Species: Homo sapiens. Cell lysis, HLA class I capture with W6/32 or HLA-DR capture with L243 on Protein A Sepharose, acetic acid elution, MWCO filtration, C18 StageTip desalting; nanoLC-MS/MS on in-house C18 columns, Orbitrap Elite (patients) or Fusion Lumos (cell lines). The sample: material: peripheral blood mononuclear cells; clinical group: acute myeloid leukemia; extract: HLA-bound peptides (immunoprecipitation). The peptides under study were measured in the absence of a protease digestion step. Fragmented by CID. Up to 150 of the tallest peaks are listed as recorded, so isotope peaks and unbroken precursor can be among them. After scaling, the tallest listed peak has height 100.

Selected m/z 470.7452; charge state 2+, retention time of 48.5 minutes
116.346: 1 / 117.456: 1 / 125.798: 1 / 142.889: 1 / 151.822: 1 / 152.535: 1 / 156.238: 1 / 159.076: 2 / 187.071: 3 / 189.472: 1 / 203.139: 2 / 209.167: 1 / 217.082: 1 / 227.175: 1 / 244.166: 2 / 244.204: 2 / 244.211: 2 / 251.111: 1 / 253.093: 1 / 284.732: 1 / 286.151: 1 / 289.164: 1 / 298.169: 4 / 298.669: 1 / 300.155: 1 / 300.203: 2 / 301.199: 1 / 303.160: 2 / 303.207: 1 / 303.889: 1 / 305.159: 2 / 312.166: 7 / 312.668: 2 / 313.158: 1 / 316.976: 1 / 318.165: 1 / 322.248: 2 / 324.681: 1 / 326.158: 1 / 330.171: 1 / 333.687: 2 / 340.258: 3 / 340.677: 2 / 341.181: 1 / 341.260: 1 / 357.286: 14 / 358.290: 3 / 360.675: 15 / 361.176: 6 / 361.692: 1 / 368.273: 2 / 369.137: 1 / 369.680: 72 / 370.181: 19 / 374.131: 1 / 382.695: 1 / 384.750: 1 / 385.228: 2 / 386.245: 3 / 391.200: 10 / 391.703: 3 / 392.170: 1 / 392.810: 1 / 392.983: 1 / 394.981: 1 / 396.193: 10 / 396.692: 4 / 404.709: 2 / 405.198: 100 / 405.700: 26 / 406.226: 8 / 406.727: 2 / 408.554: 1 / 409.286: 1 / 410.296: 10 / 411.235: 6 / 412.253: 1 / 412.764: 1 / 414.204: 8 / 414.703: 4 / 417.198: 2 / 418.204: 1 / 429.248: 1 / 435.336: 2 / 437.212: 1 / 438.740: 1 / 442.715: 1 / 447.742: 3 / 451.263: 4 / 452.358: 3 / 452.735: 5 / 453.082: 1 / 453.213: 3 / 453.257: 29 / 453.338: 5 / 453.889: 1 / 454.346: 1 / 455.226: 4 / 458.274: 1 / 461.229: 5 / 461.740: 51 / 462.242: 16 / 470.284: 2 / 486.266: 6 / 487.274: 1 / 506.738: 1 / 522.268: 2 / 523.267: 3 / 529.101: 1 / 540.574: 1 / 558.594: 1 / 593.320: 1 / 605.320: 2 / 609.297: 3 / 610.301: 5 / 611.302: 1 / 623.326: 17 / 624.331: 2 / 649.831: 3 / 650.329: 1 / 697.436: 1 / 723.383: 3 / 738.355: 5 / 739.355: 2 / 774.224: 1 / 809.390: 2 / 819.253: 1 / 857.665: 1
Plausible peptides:
  ERSIHDAL, probability 0.50
  ERSLHDAL, probability 0.25
  ERSLHDAI, probability 0.25
Neutral mass: 939.476 Da
Labelled peaks, assuming the first:
ion	m/z
internal DA-28	159.076
internal DA	187.071
y(2)	203.139
internal HD	253.093
b(2)	286.151
y(3)-18	300.155
b(5)-18^2+	303.160
b(5)^2+	312.166
b(5)^2+ M+1	312.668
y(3)	318.165
b(6)-18^2+	360.675
b(6)-18^2+ M+1	361.176
b(6)^2+	369.680
b(6)^2+ M+1	370.181
b(7)-18^2+	396.193
b(7)-18^2+ M+1	396.692
b(7)^2+	405.198
b(7)^2+ M+1	405.700
y(7)^2+	406.226
y(7)^2+ M+1	406.727
y(4)-18	437.212
y(4)	455.226
a(4)	458.274
p-18^2+	461.740
p-18^2+ M+1	462.242
b(4)	486.266
b(4) M+1	487.274
b(5)-18	605.320
b(5)	623.326
b(5) M+1	624.331
b(6)	738.355
b(6) M+1	739.355
b(7)	809.390